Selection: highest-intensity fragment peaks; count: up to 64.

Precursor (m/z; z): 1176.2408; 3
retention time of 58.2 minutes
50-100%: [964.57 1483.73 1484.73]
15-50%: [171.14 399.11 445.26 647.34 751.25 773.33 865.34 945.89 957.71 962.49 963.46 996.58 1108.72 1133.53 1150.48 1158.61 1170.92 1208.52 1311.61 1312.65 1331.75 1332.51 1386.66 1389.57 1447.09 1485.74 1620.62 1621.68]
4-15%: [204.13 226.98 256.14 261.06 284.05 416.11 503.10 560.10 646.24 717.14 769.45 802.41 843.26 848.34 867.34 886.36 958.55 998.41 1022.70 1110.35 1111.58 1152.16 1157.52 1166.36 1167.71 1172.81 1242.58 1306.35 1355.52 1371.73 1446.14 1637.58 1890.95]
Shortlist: none found

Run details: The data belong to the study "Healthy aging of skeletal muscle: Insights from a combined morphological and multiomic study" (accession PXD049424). Source organism: Homo sapiens. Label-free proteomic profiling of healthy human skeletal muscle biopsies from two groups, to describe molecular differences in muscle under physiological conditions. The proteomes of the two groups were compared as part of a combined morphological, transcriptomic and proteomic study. Sample conditions: material: skeletal muscle biopsy; clinical group: healthy (no neuromuscular disorder); extract: whole tissue protein lysate, tryptic digest. The digesting enzyme was trypsin. Instrument = Orbitrap Fusion Lumos; fragmentation = HCD. Expect fragment mass errors of up to 0.5 m/z.